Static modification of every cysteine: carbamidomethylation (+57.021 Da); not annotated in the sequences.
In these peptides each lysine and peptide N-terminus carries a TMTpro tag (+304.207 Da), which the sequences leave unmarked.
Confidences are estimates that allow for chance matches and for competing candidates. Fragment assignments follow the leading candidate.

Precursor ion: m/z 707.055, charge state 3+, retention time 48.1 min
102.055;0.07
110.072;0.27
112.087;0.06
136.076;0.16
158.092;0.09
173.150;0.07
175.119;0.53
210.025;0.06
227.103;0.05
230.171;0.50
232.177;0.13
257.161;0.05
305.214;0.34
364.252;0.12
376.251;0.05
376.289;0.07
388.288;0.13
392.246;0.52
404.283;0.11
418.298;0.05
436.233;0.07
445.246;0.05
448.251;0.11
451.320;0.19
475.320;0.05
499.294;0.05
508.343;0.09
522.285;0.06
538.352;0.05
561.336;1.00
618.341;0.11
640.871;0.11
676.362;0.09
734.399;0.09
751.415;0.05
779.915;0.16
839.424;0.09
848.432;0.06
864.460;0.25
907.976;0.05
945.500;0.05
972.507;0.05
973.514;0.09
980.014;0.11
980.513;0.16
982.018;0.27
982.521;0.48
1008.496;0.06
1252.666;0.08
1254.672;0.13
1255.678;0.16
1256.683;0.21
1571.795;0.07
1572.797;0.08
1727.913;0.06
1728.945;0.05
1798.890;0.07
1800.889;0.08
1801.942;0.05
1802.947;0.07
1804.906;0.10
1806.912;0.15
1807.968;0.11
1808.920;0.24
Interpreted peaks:
mz,ion
102.055,imm. E
112.087,imm. R-NH3
136.076,imm. Y
158.092,y1-NH3
175.119,y1
257.161,y2-NH3
305.214,cleaved tag
364.252,a1
392.246,b1
448.251,y4
561.336,y5
618.341,b3
640.871,b6++
676.362,y6
751.415,y10++
779.915,b8++
839.424,y7
848.432,b5
864.460,y12++
1727.913,y12
Peptide: SPETEKYDLSSVR
Chance of being right: 0.99
Modifications: only the fixed ones
Monoisotopic mass: 2118.1454 Da
Share of listed intensity explained: 44%
Cleavages seen: 8 of 12
Precursor neutral mass: 2118.143 Da
Residues whose order the peaks leave open: P2-E3, T4-E5, S10-V12

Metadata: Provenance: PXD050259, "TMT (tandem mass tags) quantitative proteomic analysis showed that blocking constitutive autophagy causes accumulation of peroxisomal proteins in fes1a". The sample was obtained from Arabidopsis thaliana. The sample: material: seedlings; medium: MS solid medium. Proteins were subjected to digestion with trypsin. Acquisition details: instrument Q Exactive HF, fragmentation HCD.